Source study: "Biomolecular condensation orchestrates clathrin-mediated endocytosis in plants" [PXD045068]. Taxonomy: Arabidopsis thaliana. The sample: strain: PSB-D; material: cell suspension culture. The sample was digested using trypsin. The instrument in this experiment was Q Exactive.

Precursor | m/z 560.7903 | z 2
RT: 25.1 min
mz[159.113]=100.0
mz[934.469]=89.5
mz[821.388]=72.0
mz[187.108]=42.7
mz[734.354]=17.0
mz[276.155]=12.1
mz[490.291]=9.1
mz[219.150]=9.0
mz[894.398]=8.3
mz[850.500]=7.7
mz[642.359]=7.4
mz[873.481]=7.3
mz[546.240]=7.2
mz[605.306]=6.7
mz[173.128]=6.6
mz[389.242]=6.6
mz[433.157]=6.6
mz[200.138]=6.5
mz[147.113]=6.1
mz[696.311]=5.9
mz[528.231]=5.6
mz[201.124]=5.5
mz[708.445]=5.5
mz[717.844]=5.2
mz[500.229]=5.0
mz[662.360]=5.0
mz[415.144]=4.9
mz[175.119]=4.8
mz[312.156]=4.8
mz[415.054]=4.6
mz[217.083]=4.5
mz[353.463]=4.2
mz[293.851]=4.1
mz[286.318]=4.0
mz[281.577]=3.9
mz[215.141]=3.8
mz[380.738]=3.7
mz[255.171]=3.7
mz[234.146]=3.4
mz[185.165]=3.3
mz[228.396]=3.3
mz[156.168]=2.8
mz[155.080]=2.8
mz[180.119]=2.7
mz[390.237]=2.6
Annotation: 147.113 (y1), 159.113 (a2), 173.128 (internal LS-CO), 187.108 (b2), 201.124 (internal LS), 215.141 (internal TI), 217.083 (internal SE), 276.155 (y2), 389.242 (y3), 433.157 (internal SEDT), 490.291 (y4), 605.306 (y5), 734.354 (y6), 821.388 (y7), 934.469 (y8)
Suggested sequence: SVLSEDTIEK
Reliability: 99%
Precursor mass error: +0.1 ppm; Neutral mass: 1119.566 Da